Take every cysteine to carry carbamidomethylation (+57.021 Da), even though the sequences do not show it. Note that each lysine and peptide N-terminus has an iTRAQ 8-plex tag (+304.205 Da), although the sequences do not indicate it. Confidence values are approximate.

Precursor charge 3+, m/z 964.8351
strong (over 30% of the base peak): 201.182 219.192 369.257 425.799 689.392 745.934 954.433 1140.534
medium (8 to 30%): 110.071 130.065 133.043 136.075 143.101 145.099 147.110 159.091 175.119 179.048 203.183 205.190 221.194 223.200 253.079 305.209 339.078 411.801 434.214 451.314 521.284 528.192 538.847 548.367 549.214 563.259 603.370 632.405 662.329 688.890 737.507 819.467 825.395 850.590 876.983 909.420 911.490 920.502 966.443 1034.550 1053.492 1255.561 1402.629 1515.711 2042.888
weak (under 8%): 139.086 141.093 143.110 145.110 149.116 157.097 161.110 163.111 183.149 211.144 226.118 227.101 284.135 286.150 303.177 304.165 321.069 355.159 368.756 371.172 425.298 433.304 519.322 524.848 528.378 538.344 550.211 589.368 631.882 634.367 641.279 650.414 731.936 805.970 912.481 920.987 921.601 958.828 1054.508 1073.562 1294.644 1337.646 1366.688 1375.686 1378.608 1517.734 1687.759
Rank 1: KLPEEGDLFDSVEYVEMQR
How sure: near certain
Mods: only the fixed ones
Backbone bonds with an ion: 17 of 18
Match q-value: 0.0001
Protein match: Putative E1b-55kD-associated protein (C7M84_014819, A0A3R7SMF4)
Protein's organism: Penaeus vannamei
Measured neutral mass: 2891.483 Da
Peptide ends: one end was not made by the enzyme
Residues the ladder does not order: P3-E4
Fragment matches: 136.08 [Y immonium], 175.12 [y1], 183.15 [internal-LP-CO], 211.14 [internal-LP], 227.10 [internal-PE], 286.15 [y2-NH3], 303.18 [y2], 369.26 [b1^2], 425.80 [b2^2], 434.21 [y3], 528.19 [internal-PEEGD], 538.85 [b4^2], 563.26 [y4], 603.37 [b5^2], 631.88 [b6^2], 641.28 [internal-PEEGDL], 662.33 [y5], 689.39 [b7^2], 737.51 [b1], 745.93 [b8^2], 819.47 [b9^2], 825.40 [y6], 850.59 [b2], 876.98 [b10^2], 911.49 [b11-H2O^2], 920.50 [b11^2], 954.43 [y7], 958.83 [prec-H2O^3], 1034.55 [b13^2], 1053.49 [y8], 1140.53 [y9], 1255.56 [y10], 1402.63 [y11], 1515.71 [y12], 1687.76 [y14], 2042.89 [y17]

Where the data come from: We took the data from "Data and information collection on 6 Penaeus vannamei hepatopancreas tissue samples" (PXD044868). The sample was taken from Penaeus vannamei. Peptides were generated by digestion with trypsin. The mass spectrometer used for acquisition was Q Exactive HF.